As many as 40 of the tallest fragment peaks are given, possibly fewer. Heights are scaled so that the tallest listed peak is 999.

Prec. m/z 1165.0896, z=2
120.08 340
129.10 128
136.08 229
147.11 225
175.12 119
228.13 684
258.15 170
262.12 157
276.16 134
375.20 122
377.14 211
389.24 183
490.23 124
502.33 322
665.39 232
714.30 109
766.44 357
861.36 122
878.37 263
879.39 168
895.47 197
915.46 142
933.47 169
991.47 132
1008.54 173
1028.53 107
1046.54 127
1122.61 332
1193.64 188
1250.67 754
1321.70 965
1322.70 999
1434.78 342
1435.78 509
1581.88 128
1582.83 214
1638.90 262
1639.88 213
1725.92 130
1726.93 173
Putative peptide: INFDNSGFIAGANIETYLLEK
Estimated probability: 99%
Formula: C106H161N25O34; Mass error: +0.4 ppm; Bond coverage: 18 of 20; Order not fixed by the main ion series: I1-N2, N13-I14
Fragment ions:
m/z 147.11: y1+
m/z 276.16: y2+
m/z 389.24: y3+
m/z 502.33: y4+
m/z 665.39: y5+
m/z 766.44: y6+
m/z 895.47: y7+
m/z 1122.61: y9+
m/z 1193.64: y10+
m/z 1250.67: y11+
m/z 1321.70: y12+
m/z 1434.78: y13+
m/z 1581.88: y14+
m/z 1638.90: y15+
m/z 1725.92: y16+
m/z 228.13: b2+
m/z 375.20: b3+
m/z 490.23: b4+
m/z 129.10: y1-H2O+
m/z 258.15: y2-H2O+
m/z 878.37: b8-NH3+
m/z 991.47: b9-NH3+
m/z 262.12: NF internal
m/z 120.08: immonium F
m/z 136.08: immonium Y
m/z 1322.70: y12+ 13C
m/z 1435.78: y13+ 13C
m/z 1726.93: y16+ 13C

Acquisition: The peptides result from digestion with trypsin. Spectrometer: Q Exactive HF.